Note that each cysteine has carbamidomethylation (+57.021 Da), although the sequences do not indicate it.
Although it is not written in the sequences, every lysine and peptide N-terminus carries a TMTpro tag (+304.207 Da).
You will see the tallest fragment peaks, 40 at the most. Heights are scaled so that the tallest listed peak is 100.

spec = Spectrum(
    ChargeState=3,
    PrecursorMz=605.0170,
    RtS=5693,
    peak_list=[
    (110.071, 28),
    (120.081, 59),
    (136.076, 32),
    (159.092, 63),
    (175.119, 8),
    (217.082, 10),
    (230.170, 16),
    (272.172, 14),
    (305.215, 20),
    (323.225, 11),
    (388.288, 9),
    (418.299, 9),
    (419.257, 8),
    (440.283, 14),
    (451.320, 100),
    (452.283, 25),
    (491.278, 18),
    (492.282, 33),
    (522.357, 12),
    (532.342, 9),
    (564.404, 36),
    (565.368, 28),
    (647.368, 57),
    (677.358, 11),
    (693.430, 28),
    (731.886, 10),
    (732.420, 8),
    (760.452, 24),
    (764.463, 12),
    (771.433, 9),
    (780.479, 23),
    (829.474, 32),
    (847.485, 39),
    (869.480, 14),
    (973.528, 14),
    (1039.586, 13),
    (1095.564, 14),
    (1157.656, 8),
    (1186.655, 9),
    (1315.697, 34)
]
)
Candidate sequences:
  NLDLSWSELK [0.99]
Modified residues: only the fixed ones
Formula: C70[13C]14H135N15[15N]4O24
Monoisotopic mass: 1812.0278 Da
Precursor error: +0.7 ppm
Bonds covered: 8 of 9
Protein: Nucleoporin 160 (Nup160, D3ZBL6)
Residues: 452-461
Taxon: Rattus norvegicus
Neutral mass: 1812.029 Da
Residues whose order the peaks leave open: S7-E8
Fragment assignments: 159.092 immonium W, 217.082 int SE, 305.215 cleaved tag, 419.257 b1, 451.320 y1, 532.342 b2, 564.404 y2, 647.368 b3, 760.452 b4, 780.479 y4, 829.474 b5-H2O, 847.485 b5

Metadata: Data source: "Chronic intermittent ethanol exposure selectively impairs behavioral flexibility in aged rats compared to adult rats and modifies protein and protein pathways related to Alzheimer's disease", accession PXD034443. The sample is from Rattus norvegicus. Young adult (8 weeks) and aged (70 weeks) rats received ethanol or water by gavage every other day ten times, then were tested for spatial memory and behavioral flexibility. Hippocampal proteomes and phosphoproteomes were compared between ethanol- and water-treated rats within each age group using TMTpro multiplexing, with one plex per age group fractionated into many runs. The sample: material: hippocampus; time: young adult (8 weeks old at start); tmt mix: ethanol gavage and water gavage rats; fraction: 7. Digestion enzyme: trypsin. Acquisition was done on Q Exactive HF.